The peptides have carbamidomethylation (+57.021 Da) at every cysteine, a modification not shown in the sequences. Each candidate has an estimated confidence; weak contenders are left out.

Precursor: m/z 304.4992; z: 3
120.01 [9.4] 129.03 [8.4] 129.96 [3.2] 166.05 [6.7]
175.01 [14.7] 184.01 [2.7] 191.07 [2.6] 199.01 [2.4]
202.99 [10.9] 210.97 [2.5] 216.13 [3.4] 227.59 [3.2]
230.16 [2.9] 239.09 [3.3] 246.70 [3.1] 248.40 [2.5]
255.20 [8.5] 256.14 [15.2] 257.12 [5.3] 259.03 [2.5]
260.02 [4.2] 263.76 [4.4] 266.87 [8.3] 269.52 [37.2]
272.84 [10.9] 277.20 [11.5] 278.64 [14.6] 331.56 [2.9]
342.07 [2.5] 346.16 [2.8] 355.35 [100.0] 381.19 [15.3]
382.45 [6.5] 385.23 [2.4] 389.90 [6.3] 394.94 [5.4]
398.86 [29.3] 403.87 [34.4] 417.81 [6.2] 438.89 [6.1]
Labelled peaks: 166.05 is y1 +F | 381.19 is y3 +SK | 255.20 is y4++ +K | 355.35 is y6++ +VT | 398.86 is y7++ +S | 202.99 is b2 +DS | 277.20 is y2-NH3 | 175.01 is a2 | 120.01 is immonium F
Hits: {"DSVTKSKF": 0.95}
Modifications: none
Calculated mass: 910.4760 Da
Mass error: -0.2 ppm
Matched intensity: 49%
Bond coverage: 5 of 7
Organism: Schizosaccharomyces pombe
Precursor neutral mass: 910.476 Da

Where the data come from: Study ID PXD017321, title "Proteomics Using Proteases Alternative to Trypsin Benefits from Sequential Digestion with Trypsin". The sample was taken from Schizosaccharomyces pombe OY26. The sample: strain: oy26; material: whole cell lysate; extract: in-gel digest with AspN. Protease for the digest: Asp-N. Fragmentation by CID; spectra measured on LTQ Orbitrap Elite. Fragment m/z values are accurate only to about 0.5.